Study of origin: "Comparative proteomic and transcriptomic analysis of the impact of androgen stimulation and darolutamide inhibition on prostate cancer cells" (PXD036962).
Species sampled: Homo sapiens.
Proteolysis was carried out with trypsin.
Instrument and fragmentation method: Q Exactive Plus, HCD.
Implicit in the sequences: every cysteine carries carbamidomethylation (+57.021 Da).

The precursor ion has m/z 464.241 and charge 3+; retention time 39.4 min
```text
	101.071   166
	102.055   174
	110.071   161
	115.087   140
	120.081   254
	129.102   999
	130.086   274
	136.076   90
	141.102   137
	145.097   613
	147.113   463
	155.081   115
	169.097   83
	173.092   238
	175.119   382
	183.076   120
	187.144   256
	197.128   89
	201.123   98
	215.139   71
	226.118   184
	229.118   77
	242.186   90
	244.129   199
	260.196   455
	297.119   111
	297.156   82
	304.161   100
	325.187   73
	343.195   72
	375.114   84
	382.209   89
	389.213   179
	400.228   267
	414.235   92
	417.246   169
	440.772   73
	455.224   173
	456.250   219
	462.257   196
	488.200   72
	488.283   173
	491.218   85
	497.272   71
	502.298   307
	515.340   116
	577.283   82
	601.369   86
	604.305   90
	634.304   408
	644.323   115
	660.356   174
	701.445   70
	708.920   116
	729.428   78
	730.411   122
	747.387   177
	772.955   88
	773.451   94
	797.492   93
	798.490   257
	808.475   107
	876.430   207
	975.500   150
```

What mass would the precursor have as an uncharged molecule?
Using (m/z − 1.00728) × 3, the mass is 1389.701 Da.

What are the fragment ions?
147.113  y1 +K
260.196  y2 +L
462.257  y4 +SD
577.283  y5 +D
634.304  y6 +G
747.387  y7 +L
876.430  y8 +E
975.500  y9 +V
173.092  b2 +TA
644.323  b6
129.102  y1-H2O
130.086  y1-NH3
242.186  y2-H2O
155.081  b2-H2O
497.272  b5-H2O
145.097  a2
343.195  internal DKV
375.114  internal GDSD
414.235  internal ADKV
102.055  Imm-E

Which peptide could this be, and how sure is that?
TADKVELGDSDLK
Match probability: 99%
Not ruled out: -

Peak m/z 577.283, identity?
m/z: 577.283 | Ion: y5 | Description: the last 5 residues (DSDLK), charge 1+